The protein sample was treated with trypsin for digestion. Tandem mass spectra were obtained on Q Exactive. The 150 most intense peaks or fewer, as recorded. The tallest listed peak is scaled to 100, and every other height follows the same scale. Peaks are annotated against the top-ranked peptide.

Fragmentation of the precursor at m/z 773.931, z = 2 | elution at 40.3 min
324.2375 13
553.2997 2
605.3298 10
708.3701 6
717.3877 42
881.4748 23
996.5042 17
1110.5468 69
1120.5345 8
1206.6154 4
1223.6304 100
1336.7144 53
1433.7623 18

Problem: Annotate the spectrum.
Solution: y5 (605.3298) | y7 (881.4748) | y8 (996.5042) | y9 (1110.5468) | y10 (1223.6304) | y11 (1336.7144) | y12 (1433.7623) | y12(2+) (717.3877) | int. PILND (553.2997)

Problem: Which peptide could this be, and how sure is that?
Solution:
#1 IPILNDYITEVTR | confident, 99%

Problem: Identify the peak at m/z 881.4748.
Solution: At m/z 881.4748: y7, corresponding to the last 7 residues (YITEVTR), charge 1+.

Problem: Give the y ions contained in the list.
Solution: y5, y7, y8, y9, y10, y11 and y12.